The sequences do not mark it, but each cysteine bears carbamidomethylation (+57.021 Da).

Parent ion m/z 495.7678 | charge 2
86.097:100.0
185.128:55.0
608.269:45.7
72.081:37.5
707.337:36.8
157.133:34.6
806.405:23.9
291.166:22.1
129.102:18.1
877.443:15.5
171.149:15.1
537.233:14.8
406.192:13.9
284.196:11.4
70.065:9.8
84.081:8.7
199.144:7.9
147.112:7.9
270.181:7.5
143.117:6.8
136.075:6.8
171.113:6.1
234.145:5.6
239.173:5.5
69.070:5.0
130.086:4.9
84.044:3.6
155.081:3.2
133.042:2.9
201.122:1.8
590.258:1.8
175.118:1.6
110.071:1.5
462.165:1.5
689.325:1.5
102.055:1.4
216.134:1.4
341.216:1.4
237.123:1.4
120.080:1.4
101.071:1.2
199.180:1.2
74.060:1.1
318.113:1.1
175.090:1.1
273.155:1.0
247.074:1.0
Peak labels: y1 at 147.112; y2 at 234.145; y3 at 291.166; y4 at 406.192; y5 at 537.233; y6 at 608.269; y7 at 707.337; y8 at 806.405; y9 at 877.443; b2 at 185.128; b3 at 284.196; y1-H2O at 129.102; y1-NH3 at 130.086; y2-H2O at 216.134; y3-H2O at 273.155; y6-H2O at 590.258; y7-H2O at 689.325; a2 at 157.133; internal-AV-CO at 143.117; internal-AV at 171.113; internal-VV-CO at 171.149; internal-VV at 199.144; internal-MD at 247.074; internal-AVV at 270.181; internal-AMD at 318.113; internal-AVVA at 341.216; imm. V at 72.081; imm. K-NH3 at 84.081; imm. L/I at 86.097
Best hit: IAVVAMDGSK
Conf.: confident
Competing matches: -
Molecular formula: C42H75N11O14S; Error: -0.5 ppm; Intensity explained: 91%; Backbone bonds with an ion: 9 of 9; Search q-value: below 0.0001; Species: Mytilus edulis; Residues the ladder does not order: none

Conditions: Sample organism: Mytilus edulis. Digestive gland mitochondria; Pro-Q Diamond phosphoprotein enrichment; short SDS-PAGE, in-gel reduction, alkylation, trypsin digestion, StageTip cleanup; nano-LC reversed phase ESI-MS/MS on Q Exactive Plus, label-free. Sample conditions: material: digestive gland mitochondria; extract: phosphoprotein enrichment; treatment: hypoxia-reoxygenation (10 min anoxia, 15 min reoxygenation). Digestion: trypsin.